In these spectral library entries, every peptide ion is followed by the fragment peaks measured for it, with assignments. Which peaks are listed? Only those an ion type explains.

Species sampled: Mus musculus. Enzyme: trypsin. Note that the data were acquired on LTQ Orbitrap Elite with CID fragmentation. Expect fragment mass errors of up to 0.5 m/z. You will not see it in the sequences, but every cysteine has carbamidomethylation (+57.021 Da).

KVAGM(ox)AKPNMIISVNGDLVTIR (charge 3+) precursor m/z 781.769
372.30 13 y3-17
389.34 9 y3
485.25 100 b5-18
486.36 18 b5-18 isotope
488.44 5 y4
503.31 7 b5
574.44 9 b6
601.63 15 y5
702.45 11 b7
728.87 18 b14^2+
773.59 12 y7
799.58 5 b8
887.46 32 y8
888.64 13 y8 isotope
986.61 10 y9
1073.83 26 y10
1074.95 6 y10 isotope
1186.88 19 y11
ID confidence: near certain